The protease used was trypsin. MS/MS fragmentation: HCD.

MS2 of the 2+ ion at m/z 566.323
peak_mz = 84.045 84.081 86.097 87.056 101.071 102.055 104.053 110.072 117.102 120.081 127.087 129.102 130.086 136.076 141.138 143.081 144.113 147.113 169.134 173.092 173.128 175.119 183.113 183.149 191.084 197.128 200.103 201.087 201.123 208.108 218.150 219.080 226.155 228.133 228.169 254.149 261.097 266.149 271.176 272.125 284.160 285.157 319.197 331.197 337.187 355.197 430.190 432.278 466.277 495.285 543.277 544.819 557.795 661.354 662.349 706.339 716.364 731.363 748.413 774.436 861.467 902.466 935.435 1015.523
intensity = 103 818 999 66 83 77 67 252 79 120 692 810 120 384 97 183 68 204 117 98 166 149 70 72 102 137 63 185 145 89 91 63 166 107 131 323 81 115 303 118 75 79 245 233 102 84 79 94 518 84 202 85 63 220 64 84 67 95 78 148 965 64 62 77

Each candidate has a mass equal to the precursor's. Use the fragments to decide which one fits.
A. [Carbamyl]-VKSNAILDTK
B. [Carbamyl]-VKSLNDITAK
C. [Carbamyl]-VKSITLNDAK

Selected: B, [Carbamyl]-VKSLNDITAK.

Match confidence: 0.99
Fragment annotation:
| m/z | ion |
|---|---|
| 147.113 | y1 |
| 218.150 | y2 |
| 319.197 | y3 |
| 432.278 | y4 |
| 661.354 | y6 |
| 774.436 | y7 |
| 861.467 | y8 |
| 495.285 | y9^2+ |
| 143.081 | b1 |
| 271.176 | b2 |
| 129.102 | y1-H2O |
| 130.086 | y1-NH3 |
| 201.123 | y2-NH3 |
| 254.149 | b2-NH3 |
| 430.190 | int(SLND) |
| 84.081 | imm K-NH3 |
| 86.097 | imm L/I |
| 87.056 | imm N |